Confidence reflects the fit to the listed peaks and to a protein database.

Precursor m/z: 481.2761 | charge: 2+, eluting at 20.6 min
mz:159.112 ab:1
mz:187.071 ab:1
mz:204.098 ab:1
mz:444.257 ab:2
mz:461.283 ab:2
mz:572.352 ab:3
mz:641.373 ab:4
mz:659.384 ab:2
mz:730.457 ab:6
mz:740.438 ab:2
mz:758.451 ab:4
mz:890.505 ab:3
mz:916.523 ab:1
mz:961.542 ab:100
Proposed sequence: RLSSKSVNA (confidence 0.90)
Calculated mass: 960.5352 Da
Mass error: +2.5 ppm
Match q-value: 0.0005
Observed mass: 960.538 Da
Interpreted peaks: 961.542 [p+] | 730.457 [a(7)+] | 641.373 [b(6)-H2O+] | 758.451 [b(7)+] | 572.352 [b(5)+] | 659.384 [b(6)+] | 444.257 [b(4)+] | 740.438 [b(7)-H2O+] | 204.098 [y(2)+] | 187.071 [y(2)-NH3+]

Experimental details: Sample source (organism): Homo sapiens. Note that the peptides were measured with no protease digestion. MS/MS acquired on Orbitrap Fusion.